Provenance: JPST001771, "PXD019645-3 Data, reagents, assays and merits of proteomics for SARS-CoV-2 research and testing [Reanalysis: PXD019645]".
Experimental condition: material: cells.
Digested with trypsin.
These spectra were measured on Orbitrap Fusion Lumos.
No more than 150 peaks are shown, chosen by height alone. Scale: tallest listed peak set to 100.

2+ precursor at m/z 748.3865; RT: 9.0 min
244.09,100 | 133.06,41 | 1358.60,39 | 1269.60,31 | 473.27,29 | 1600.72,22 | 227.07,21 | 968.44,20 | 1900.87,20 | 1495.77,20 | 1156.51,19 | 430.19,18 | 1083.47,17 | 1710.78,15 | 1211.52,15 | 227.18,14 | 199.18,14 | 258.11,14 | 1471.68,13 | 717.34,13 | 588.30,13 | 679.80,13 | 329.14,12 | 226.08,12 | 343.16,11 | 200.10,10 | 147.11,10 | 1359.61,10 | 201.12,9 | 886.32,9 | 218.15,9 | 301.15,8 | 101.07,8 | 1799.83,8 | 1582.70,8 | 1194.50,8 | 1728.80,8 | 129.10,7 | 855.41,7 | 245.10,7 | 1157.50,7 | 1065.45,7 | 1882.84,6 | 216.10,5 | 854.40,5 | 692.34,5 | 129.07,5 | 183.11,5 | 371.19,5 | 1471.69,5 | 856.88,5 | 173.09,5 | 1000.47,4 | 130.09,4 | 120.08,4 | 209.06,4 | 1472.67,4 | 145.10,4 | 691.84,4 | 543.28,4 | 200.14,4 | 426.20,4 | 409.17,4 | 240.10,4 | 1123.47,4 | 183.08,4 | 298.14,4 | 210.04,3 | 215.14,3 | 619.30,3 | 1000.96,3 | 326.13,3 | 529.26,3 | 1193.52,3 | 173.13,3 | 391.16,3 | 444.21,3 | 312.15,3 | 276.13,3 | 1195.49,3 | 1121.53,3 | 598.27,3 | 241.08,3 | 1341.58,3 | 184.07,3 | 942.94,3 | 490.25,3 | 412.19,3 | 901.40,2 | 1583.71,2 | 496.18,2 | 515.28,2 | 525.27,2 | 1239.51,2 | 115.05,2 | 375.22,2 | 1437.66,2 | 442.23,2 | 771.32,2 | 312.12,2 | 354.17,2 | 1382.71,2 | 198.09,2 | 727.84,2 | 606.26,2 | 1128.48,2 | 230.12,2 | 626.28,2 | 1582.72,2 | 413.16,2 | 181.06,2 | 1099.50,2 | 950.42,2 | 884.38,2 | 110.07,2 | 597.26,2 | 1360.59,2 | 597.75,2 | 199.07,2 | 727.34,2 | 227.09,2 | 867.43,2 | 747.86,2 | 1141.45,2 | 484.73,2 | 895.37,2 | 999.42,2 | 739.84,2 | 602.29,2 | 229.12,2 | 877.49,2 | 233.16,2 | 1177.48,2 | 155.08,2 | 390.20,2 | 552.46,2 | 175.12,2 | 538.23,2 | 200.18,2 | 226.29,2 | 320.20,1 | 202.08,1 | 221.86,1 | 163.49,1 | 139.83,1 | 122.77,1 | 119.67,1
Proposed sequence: ILIGEDHVEDLDK
Reliability: 0.90
Modified residues: none
Calculated monoisotopic mass: 1494.7566 Da
Precursor mass error: +1.2 ppm
Observed mass: 1494.758 Da
Assigned peaks: 147.11: y1; 375.22: y3; 490.25: y4; 619.30: y5; 855.41: y7; 1099.50: y9; 1156.51: y10; 1269.60: y11; 1382.71: y12; 691.84: y12^2; 227.18: b2; 877.49: b8; 1121.53: b10; 129.10: y1-H2O; 130.09: y1-NH3; 199.18: a2; 1495.77: parent; 110.07: imm. H; 200.18: a2 M+1